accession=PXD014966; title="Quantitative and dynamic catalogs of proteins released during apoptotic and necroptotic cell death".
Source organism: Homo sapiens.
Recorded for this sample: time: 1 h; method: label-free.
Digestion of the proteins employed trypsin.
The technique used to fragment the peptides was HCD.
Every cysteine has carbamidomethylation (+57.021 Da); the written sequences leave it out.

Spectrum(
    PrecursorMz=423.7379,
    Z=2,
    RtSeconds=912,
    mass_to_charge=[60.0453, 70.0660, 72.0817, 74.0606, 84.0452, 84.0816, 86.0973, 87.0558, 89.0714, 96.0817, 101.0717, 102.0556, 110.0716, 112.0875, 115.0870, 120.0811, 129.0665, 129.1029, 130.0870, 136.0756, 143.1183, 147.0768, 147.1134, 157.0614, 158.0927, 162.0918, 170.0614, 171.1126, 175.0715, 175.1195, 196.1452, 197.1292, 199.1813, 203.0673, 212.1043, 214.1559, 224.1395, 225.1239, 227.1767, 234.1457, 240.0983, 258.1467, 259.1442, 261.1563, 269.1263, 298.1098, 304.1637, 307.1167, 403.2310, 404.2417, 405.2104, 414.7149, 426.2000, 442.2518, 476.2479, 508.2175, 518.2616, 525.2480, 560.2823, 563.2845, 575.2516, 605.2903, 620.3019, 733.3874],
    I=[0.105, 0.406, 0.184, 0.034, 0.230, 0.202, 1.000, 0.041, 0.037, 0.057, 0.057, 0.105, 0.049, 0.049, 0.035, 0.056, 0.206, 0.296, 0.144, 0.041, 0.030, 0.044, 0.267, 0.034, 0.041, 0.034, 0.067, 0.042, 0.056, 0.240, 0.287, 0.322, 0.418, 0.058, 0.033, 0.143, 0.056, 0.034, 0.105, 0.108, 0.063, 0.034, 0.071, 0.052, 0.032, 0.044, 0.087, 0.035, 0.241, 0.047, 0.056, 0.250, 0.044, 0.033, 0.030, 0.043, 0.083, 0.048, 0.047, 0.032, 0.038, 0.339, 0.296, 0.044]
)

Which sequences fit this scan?
LLGSAGSNK
Posterior probability: 99%

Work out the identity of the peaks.
60.0453 -> S immonium, 84.0816 -> K-NH3 immonium, 86.0973 -> L/I immonium, 87.0558 -> N immonium, 129.1029 -> y1-H2O, 130.0870 -> y1-NH3, 147.1134 -> y1, 199.1813 -> a2, 227.1767 -> b2, 258.1467 -> int. LGS, 261.1563 -> y2, 405.2104 -> y4, 476.2479 -> y5, 563.2845 -> y6, 620.3019 -> y7, 733.3874 -> y8

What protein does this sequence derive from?
Ribosome quality control complex subunit NEMF (NEMF, O60524), residues 897 to 905.

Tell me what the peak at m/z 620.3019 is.
The peak at m/z 620.3019 is y7: the last 7 residues (GSAGSNK), charge 1+.

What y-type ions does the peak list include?
y1, y2, y4, y5, y6, y7 and y8.